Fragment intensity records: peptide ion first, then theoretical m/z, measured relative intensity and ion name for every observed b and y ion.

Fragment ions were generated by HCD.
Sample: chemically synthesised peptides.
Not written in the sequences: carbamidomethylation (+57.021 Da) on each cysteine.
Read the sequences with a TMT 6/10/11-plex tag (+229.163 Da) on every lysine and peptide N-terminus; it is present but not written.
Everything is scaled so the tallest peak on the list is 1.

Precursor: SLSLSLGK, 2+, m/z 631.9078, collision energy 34
317.20 / 0.860 "b1"
376.28 / 0.360 "y1"
430.29 / 0.730 "b2"
433.30 / 1.000 "y2"
517.32 / 0.700 "b3"
546.38 / 0.450 "y3"
630.40 / 0.480 "b4"
633.41 / 0.820 "y4"
717.43 / 0.380 "b5"
746.50 / 0.250 "y5"
830.52 / 0.200 "b6"
833.53 / 0.430 "y6"
887.54 / 0.120 "b7"
946.61 / 0.210 "y7"

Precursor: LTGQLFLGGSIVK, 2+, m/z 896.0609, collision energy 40
343.25 / 0.670 "b1"
376.28 / 0.860 "y1"
444.30 / 0.300 "b2"
475.34 / 0.440 "y2"
501.32 / 0.320 "b3"
588.43 / 0.130 "y3"
629.38 / 1.000 "b4"
675.46 / 0.090 "y4"
732.48 / 0.130 "y5"
742.47 / 0.590 "b5"
789.50 / 0.330 "y6"
889.53 / 0.380 "b6"
902.59 / 0.160 "y7"
1002.62 / 0.120 "b7"
1049.66 / 0.120 "y8"
1059.64 / 0.070 "b8"
1116.66 / 0.060 "b9"
1162.74 / 0.040 "y9"
1203.69 / 0.080 "b10"
1316.78 / 0.020 "b11"
1347.82 / 0.020 "y11"
1415.85 / 0.020 "b12"
1448.87 / 0.030 "y12"

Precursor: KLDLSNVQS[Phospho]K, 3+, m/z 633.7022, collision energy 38
294.22 / 0.060 "b1^2"
350.76 / 0.040 "b2^2"
376.28 / 0.150 "y1"
408.27 / 1.000 "b3^2"
464.82 / 0.100 "b4^2"
508.33 / 0.180 "b5^2"
543.27 / 0.010 "y2"
565.35 / 0.520 "b6^2"
587.43 / 0.040 "b1"
614.89 / 0.170 "b7^2"
678.92 / 0.060 "b8^2"
815.54 / 0.070 "b3"
928.62 / 0.020 "b4"
1015.66 / 0.020 "b5"
1129.70 / 0.040 "b6"
1228.77 / 0.010 "b7"

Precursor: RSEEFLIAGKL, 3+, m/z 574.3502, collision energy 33
132.10 / 0.067 "y1"
301.68 / 0.033 "b3^2"
365.75 / 0.033 "y5^2"
366.20 / 0.167 "b4^2"
439.73 / 0.267 "b5^2"
489.36 / 0.100 "y2"
496.27 / 1.000 "b6^2"
546.38 / 0.567 "y3"
552.82 / 0.633 "b7^2"
560.35 / 0.100 "y8^2"
588.33 / 0.433 "b8^2"
616.85 / 0.100 "b9^2"
617.42 / 0.933 "y4"
730.50 / 0.300 "y5"
731.39 / 0.033 "b4"
843.59 / 0.067 "y6"
878.46 / 0.100 "b5"
991.54 / 0.233 "b6"
1104.63 / 0.033 "b7"

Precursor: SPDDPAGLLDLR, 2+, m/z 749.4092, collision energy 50
175.12 / 0.530 "y1"
288.20 / 1.000 "y2"
317.20 / 0.280 "b1"
403.23 / 0.020 "y3"
529.28 / 0.140 "b3"
644.31 / 0.330 "b4"
686.42 / 0.030 "y6"
741.36 / 0.010 "b5"
812.40 / 0.020 "b6"
854.51 / 0.140 "y8"
869.42 / 0.040 "b7"

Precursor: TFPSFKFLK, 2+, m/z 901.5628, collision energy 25
331.22 / 0.370 "b1"
376.28 / 0.430 "y1"
478.29 / 0.820 "b2"
489.36 / 0.120 "y2"
575.34 / 0.030 "b3"
636.43 / 0.160 "y3"
657.39 / 0.080 "b7^2"
662.37 / 0.060 "b4"
662.92 / 0.610 "y7^2"
713.93 / 0.350 "b8^2"
736.46 / 0.530 "y8^2"
809.44 / 0.090 "b5"
993.69 / 0.110 "y4"
1140.75 / 0.050 "y5"
1166.70 / 0.130 "b6"
1227.79 / 0.060 "y6"
1313.77 / 0.070 "b7"
1324.84 / 1.000 "y7"
1426.85 / 0.240 "b8"
1471.91 / 0.240 "y8"